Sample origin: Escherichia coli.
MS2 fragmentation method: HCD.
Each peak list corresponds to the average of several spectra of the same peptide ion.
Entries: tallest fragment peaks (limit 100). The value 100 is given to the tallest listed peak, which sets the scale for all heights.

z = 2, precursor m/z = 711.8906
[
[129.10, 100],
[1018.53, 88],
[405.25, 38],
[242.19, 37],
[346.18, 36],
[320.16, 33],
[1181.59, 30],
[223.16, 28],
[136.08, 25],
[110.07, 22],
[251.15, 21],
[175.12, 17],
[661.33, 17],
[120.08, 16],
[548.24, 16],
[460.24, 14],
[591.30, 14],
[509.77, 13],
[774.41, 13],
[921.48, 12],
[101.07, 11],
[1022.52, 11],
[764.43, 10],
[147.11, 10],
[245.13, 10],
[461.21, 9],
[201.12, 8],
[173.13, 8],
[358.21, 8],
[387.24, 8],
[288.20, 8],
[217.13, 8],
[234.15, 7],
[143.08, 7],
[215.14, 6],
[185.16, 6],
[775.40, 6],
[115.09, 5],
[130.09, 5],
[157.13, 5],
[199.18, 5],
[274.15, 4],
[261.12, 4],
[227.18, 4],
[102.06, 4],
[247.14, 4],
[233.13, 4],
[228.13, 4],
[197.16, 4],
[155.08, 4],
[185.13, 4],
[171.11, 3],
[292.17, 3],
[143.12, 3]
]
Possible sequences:
1. IKYPFLLSN(deam)GNR (confidence 98%)
Formula: C66H103N17O18
Theoretical neutral mass: 1421.7667 Da
Explained intensity: 57%
Source protein: Aminopeptidase N (pepN, P04825)
Residues: 150-161
Assignments:
1018.53 → y9
405.25 → b3
242.19 → b2
346.18 → y3
1181.59 → y10
136.08 → imm Y
175.12 → y1
661.33 → y6
120.08 → imm F
548.24 → y5
591.30 → y10++
509.77 → y9++
774.41 → y7
921.48 → y8
245.13 → int. PF
461.21 → y4
201.12 → int. LS
173.13 → int. LS-CO
358.21 → int. PFL
387.24 → b3-H2O
217.13 → int. PF-CO
775.40 → y7 isotope
199.18 → int. LL-CO
261.12 → int. YP
227.18 → int. LL
233.13 → int. YP-CO
292.17 → int. KY